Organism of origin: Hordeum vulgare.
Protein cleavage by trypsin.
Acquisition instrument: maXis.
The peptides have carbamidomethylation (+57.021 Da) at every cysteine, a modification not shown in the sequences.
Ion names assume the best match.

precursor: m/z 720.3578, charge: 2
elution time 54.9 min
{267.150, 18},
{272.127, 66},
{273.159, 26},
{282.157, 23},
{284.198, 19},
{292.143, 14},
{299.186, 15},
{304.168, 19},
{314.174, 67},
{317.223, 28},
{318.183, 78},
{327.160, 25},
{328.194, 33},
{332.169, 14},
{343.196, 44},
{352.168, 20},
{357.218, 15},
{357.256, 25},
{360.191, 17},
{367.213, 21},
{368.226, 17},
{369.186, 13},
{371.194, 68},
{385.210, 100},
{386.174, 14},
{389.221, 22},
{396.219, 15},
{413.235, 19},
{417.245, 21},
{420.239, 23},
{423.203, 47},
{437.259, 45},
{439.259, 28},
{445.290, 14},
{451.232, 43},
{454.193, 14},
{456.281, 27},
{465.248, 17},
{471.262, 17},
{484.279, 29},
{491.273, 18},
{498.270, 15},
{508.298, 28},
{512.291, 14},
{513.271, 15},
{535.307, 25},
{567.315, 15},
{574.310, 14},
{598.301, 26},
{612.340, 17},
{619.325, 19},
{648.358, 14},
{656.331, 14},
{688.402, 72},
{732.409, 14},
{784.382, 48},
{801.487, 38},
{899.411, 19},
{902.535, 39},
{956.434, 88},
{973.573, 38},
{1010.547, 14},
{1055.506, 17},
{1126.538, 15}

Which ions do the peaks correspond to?
- 304.168: y2 +ER
- 451.232: y3 +F
- 598.301: y4 +F
- 784.382: y5 +W
- 899.411: y6 +D
- 956.434: y7 +G
- 1055.506: y8 +V
- 1126.538: y9 +A
- 314.174: b3 +IAE
- 385.210: b4 +A
- 484.279: b5 +V
- 656.331: b7 +GD
- 357.218: a4
- 456.281: a5
- 272.127: internal-AEA
- 371.194: internal-AEAV

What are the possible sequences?
1) IAEAVGDWFFER, probability 99%
Likely co-fragmented peptide: LGFFATLGNTVVAK, charge 2, m/z 719.41; its peaks: y3 317.223, b3 318.183, y7 688.402, y8 801.487, y9 902.535, y10 973.573